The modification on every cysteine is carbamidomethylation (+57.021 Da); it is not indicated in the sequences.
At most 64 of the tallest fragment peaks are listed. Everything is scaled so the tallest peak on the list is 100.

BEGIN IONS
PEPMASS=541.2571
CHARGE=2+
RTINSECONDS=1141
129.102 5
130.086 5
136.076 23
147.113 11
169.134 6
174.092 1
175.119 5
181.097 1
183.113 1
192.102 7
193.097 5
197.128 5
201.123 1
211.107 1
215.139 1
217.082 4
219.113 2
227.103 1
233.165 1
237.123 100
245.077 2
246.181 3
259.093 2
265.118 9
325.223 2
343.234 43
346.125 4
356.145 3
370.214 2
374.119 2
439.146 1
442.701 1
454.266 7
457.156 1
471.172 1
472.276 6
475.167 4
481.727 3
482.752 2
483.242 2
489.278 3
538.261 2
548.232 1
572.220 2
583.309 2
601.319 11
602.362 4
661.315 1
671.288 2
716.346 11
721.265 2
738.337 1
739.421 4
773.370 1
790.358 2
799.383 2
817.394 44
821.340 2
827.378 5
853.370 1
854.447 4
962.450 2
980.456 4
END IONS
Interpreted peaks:
147.113	y1
246.181	y2
343.234	y3
472.276	y4
601.319	y5
716.346	y6
817.394	y7
980.456	y8
265.118	b2
129.102	y1-H2O
130.086	y1-NH3
325.223	y3-H2O
454.266	y4-H2O
583.309	y5-H2O
799.383	y7-H2O
962.450	y8-H2O
481.727	y8-H2O(2+)
721.265	b6-H2O
237.123	a2
169.134	internal-PV-CO
197.128	internal-PV
217.082	internal-TD
227.103	internal-EP
245.077	internal-DE
259.093	internal-EE
346.125	internal-TDE
356.145	internal-EEP
374.119	internal-DEE
471.172	internal-DEEP
475.167	internal-TDEE
136.076	imm. Y
Best match: TYTDEEPVK
Confidence in the match: 99%
PTMs: none
Chemical formula: C47H72N10O19
Calculated mass: 1080.4975 Da
Bond coverage: 8 of 8
Protein: Heterogeneous nuclear ribonucleoprotein D-like (HNRNPDL, O14979)
Location: 280-288
Protein's organism: Homo sapiens
Order not shown by the fragments: none

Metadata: Derived from Homo sapiens. Fragmentation technique: HCD.